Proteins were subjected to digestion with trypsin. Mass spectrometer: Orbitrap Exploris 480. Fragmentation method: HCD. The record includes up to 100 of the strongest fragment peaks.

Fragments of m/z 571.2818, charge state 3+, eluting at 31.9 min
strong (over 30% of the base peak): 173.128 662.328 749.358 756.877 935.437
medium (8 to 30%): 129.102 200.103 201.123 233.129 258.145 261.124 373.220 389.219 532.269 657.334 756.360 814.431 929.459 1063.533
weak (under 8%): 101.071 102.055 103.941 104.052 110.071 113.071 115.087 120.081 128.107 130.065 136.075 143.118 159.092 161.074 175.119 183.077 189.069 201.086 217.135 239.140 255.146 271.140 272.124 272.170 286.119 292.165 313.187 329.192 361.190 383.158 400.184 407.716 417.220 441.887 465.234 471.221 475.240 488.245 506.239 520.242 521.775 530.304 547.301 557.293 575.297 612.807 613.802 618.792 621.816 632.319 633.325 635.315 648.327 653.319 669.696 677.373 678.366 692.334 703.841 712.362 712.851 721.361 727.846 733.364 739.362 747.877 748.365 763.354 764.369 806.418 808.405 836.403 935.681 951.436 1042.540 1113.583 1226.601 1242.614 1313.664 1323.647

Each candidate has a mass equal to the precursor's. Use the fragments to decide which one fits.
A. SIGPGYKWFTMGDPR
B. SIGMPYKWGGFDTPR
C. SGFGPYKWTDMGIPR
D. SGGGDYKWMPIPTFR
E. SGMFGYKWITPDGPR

B
The b and y ions that match come to 6 for A, 18 for B, 3 for C, 1 for D and 5 for E.

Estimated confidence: near certain, 99%
What each peak is:
104.052  imm(M)
120.081  imm(F)
136.075  imm(Y)
159.092  imm(W)
161.074  internal GM-CO
173.128  a2
175.119  y1
189.069  internal GM
201.123  b2
233.129  internal PY-CO
255.146  y2-NH3
258.145  b3
261.124  internal PY
272.170  y2
292.165  internal YK
373.220  y3
389.219  internal PYK
471.221  y4-NH3
488.245  y4
532.269  y9^2+
575.297  internal PYKW
613.802  y10^2+
632.319  internal PYKWG
635.315  y5
653.319  y11-H2O^2+
662.328  y11^2+
692.334  y6
727.846  y12^2+
749.358  y7
756.360  y13^2+
935.437  y8
1063.533  y9
1226.601  y10
1323.647  y11